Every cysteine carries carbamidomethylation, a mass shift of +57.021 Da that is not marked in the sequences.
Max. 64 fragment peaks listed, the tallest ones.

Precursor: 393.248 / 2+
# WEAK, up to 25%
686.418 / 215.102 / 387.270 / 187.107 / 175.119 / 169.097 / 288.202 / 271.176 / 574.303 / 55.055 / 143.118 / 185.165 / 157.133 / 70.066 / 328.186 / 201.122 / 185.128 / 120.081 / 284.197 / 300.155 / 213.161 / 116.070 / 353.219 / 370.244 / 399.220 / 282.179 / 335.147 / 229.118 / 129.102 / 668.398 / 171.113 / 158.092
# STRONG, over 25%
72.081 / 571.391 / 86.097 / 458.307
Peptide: VDLAVLR - confident, 99%
Mods: none
Monoisotopic mass: 784.4807 Da
Intensity explained: 91%
Backbone bonds with an ion: 6 of 6
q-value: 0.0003
Protein: Transcription antitermination protein NusB (nusB, A0A9R0U841)
Organism: Amycolatopsis mediterranei
Measured neutral mass: 784.481 Da
Residues whose order the peaks leave open: none
Peaks accounted for: 175.119 (y1), 288.202 (y2), 387.270 (y3), 458.307 (y4), 571.391 (y5), 686.418 (y6), 215.102 (b2), 328.186 (b3), 399.220 (b4), 158.092 (y1-17), 271.176 (y2-17), 370.244 (y3-17), 187.107 (a2), 143.118 (AV-28 internal), 157.133 (LA-28 internal), 171.113 (AV internal), 185.128 (LA internal), 185.165 (VL-28 internal), 201.122 (DL-28 internal), 213.161 (VL internal), 229.118 (DL internal), 284.197 (LAV internal), 300.155 (DLA internal), 72.081 (imm(V)), 86.097 (imm(L/I))

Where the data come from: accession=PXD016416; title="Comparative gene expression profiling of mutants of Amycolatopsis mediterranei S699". Sample species: Amycolatopsis mediterranei S699. Recorded for this sample: material: cells. Proteins were cut into peptides with trypsin. Acquisition instrument: Q Exactive.